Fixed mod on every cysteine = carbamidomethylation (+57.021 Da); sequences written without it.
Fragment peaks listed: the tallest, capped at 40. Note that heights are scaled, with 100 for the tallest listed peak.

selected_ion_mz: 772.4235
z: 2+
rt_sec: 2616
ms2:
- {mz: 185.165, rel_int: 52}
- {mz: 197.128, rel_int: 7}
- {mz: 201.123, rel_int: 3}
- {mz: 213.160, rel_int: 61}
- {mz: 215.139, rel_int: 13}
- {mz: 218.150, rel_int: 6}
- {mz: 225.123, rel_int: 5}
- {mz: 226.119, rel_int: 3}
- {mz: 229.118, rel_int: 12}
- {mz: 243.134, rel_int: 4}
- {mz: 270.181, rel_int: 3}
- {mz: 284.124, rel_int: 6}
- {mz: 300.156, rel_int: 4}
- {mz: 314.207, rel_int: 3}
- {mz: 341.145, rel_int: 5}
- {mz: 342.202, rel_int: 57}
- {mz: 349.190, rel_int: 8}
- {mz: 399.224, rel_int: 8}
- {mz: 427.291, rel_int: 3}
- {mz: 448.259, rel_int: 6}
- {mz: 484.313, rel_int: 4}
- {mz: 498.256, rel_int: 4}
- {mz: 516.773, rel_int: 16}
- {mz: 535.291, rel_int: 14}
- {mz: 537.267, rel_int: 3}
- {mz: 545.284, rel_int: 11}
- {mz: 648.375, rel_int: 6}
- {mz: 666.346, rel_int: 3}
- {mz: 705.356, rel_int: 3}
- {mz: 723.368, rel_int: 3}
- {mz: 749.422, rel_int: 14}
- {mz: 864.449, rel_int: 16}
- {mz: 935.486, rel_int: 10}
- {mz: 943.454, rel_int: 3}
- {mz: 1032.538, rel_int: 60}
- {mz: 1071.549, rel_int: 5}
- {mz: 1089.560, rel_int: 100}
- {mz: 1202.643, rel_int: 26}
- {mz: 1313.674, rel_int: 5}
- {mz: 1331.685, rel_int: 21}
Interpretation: IVEIGPADTLSVMAK - almost certain
Theoretical neutral mass: 1542.8327 Da; Error: -0.2 ppm; Intensity explained: 96%; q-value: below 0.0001; Protein: Fatty acid synthase subunit alpha (CTHT_0037740, G0S866); Taxon: Chaetomium thermophilum; Neutral mass: 1542.832 Da; Residues the ladder does not order: I1-V2, A14-K15
Peak labels: a(2) 185.165; TL-H2O internal 197.128; y(2)-NH3 201.123; b(2) 213.160; TL internal 215.139; y(2) 218.150; EI-H2O internal 225.123; GPA internal 226.119; VE internal 229.118; EI internal 243.134; PAD internal 284.124; EIG internal 300.156; a(3) 314.207; GPAD internal 341.145; b(3) 342.202; y(3) 349.190; VEIG internal 399.224; y(4) 448.259; PADTL internal 498.256; y(10)(2+) 516.773; y(5) 535.291; y(11)(2+) 545.284; y(6) 648.375; y(13)(2+) 666.346; y(7) 749.422; y(8) 864.449; y(9) 935.486; y(10) 1032.538; y(11)-H2O 1071.549; y(11) 1089.560; y(12) 1202.643; y(13)-H2O 1313.674; y(13) 1331.685

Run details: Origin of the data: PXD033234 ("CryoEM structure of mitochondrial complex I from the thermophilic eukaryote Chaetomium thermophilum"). Biological source: Thermochaetoides thermophila. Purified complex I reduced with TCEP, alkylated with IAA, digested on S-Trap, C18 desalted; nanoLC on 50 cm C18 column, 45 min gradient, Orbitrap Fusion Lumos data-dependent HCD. Experimental condition: material: purified mitochondrial complex I. Protein cleavage by trypsin. Measured on Orbitrap Fusion Lumos (HCD).